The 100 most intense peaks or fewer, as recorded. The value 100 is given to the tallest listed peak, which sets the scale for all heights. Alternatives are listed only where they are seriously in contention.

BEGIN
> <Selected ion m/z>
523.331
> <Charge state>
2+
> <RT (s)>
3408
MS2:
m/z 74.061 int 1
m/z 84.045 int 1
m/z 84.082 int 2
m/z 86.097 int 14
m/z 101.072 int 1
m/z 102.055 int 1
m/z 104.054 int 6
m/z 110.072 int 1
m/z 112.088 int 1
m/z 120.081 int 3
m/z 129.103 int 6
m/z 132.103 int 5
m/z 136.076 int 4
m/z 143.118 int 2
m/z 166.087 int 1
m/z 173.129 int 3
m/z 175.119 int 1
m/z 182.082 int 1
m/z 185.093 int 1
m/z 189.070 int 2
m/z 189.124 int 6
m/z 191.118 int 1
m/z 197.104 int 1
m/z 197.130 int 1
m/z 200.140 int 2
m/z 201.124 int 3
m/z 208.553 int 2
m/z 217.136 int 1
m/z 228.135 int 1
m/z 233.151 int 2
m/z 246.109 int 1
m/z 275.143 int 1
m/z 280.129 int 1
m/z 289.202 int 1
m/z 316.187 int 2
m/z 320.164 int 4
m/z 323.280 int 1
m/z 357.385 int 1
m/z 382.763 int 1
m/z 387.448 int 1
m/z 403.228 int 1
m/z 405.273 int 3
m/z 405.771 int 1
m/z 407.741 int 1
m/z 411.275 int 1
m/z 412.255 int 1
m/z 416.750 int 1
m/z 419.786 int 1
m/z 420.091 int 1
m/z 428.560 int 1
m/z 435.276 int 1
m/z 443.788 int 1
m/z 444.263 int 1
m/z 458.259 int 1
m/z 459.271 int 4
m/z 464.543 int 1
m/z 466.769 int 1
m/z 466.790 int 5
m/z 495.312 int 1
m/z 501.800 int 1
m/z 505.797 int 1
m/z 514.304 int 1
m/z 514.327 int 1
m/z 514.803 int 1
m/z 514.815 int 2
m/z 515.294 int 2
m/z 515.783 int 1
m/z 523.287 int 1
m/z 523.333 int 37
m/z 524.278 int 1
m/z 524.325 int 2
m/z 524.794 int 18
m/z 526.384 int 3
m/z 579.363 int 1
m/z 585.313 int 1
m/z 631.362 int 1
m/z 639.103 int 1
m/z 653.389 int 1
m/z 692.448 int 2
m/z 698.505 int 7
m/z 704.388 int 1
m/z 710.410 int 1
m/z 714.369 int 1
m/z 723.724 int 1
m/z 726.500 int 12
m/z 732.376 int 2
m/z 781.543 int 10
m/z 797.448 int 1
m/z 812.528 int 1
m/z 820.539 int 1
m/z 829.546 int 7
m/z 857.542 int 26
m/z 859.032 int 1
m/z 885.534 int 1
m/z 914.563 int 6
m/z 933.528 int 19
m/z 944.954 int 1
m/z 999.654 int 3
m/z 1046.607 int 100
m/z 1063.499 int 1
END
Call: KRLKSIMGL
Estimated probability: 0.99
Modifications: none
Elemental formula: C46H88N14O11S
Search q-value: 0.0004
Explained peaks: p 2+ 523.333; b7 857.542; Imm-L/I 86.097; b6 726.500; a6 698.505; a7 829.546; Imm-M 104.054; b8 914.563; y2 189.124; y1 132.103; y3 320.164; b4 526.384; Imm-K-NH3 84.082; p-NH3 2+ 514.815; p-H2O 2+ 514.327; Imm-R-NH3 112.088

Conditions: The biological material was derived from Homo sapiens. Experimental condition: material: lung tumor tissue; clinical group: non-small cell lung carcinoma; extract: MHC class I immunoprecipitation (W6/32), eluted peptides. The experiment did not involve protease digestion of the sample. Recorded on orbitrap.